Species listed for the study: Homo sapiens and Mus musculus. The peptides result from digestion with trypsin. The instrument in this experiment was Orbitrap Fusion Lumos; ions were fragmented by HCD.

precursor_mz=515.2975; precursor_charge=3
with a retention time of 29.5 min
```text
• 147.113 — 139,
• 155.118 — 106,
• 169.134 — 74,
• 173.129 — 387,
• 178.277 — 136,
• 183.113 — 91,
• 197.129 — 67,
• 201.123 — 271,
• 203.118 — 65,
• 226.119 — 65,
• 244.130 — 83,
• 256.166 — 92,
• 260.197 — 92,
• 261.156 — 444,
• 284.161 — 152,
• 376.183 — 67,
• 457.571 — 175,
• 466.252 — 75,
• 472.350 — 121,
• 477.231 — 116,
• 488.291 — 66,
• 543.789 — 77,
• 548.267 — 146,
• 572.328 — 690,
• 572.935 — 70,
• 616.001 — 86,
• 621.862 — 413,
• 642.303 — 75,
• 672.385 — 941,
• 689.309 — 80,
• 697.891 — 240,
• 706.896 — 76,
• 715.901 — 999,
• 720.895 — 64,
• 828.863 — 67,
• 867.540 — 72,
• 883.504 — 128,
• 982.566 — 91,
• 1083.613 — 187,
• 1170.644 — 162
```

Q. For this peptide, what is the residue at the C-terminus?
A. K = lysine.

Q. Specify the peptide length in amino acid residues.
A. It contains 14 residues.

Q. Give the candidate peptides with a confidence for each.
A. LSTVLVRQVATDNK (prob. 99%)

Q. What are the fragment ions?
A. y1+ = 147.113; a2+ = 173.129; b2-H2O+ = 183.113; b2+ = 201.123; y2-NH3+ = 244.130; y2+ = 261.156; b3-H2O+ = 284.161; y3+ = 376.183; y8++ = 466.252; y4+ = 477.231; y5+ = 548.267; y10++ = 572.328; y11++ = 621.862; y12++ = 672.385; y13-H2O++ = 706.896; y13++ = 715.901

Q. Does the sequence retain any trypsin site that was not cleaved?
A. Missed after R7; count 1.

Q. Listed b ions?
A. b2.

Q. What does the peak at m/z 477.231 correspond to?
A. The ion at m/z 477.231 is y4+, corresponding to the last 4 residues (TDNK), charge 1+.